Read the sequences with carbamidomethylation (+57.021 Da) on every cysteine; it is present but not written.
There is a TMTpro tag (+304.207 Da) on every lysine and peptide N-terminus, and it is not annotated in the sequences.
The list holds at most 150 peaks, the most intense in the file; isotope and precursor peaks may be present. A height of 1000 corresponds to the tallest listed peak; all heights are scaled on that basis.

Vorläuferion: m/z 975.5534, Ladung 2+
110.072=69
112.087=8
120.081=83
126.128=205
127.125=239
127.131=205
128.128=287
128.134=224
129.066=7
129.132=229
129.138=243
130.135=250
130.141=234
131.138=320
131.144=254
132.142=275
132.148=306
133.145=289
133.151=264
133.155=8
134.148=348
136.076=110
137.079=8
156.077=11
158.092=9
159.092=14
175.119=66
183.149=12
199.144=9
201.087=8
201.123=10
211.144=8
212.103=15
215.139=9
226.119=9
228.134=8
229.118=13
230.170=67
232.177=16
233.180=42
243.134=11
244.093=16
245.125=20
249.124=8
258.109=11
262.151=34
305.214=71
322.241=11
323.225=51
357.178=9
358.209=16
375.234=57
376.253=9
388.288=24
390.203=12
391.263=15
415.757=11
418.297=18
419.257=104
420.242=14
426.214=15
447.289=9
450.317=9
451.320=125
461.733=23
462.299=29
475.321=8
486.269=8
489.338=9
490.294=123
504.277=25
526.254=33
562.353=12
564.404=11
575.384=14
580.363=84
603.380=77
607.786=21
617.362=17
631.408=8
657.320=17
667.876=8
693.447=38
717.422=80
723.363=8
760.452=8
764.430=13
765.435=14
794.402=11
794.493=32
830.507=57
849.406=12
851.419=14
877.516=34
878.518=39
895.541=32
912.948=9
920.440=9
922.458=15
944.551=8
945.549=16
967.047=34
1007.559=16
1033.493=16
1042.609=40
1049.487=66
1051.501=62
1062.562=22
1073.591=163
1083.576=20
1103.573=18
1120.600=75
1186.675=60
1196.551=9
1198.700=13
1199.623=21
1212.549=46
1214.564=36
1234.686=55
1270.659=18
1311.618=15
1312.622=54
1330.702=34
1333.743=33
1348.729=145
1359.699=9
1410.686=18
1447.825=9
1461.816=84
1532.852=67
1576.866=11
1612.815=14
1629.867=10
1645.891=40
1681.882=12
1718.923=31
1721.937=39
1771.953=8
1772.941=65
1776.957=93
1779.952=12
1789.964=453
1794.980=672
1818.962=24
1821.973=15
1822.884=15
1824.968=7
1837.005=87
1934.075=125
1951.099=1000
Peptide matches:
1. NAININELFIEISR | 99%
Modifications: only the fixed ones | Chemical formula: C81[13C]7H145N21[15N]2O26 | Mass error: +0.8 ppm | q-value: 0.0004 | From protein: Ras-related protein Rab-22A isoform X1 (RAB22A, A0A9F5MXL2) | Location: 151-164 | Observed mass: 1949.092 Da | Stretches of unproven order: none
Assigned peaks: y1 = 175.119; y2 = 262.151; y3 = 375.234; y4 = 504.277; y5 = 617.362; y6 = 764.430; y7 = 877.516; y9 = 1120.600; b1 = 419.257; b2 = 490.294; b3 = 603.380; b4 = 717.422; b5 = 830.507; b6 = 944.551; b7 = 1073.591; b8 = 1186.675; b9 = 1333.743; y1-NH3 = 158.092; y2-NH3 = 245.125; y3-NH3 = 358.209; y4-H2O = 486.269; y9-NH3 = 1103.573; y11-NH3 = 1330.702; a1 = 391.263; a2 = 462.299; a3 = 575.384; parent-NH3++ = 967.047; int. INE = 357.178; int. ELF = 390.203; R-NH3 immonium = 112.087; F immonium = 120.081; cleaved tag = 305.214; tag reporter = 126.128; tag reporter = 127.125; tag reporter = 127.131; tag reporter = 128.128; tag reporter = 128.134; tag reporter = 129.132; tag reporter = 129.138; tag reporter = 130.135; tag reporter = 130.141; tag reporter = 131.138; tag reporter = 131.144; tag reporter = 132.142; tag reporter = 132.148; tag reporter = 133.145; tag reporter = 133.151; tag reporter = 133.155; tag reporter = 134.148

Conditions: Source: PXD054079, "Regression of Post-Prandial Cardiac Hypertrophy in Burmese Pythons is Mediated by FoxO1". Species sampled: Python bivittatus. Sample conditions: material: heart ventricle tissue; mixed: pooled feeding timepoints (TMT multiplex). enzyme=trypsin. Data acquired on Q Exactive HF-X. The software merged each recognised isotope cluster into one peak at charge 1.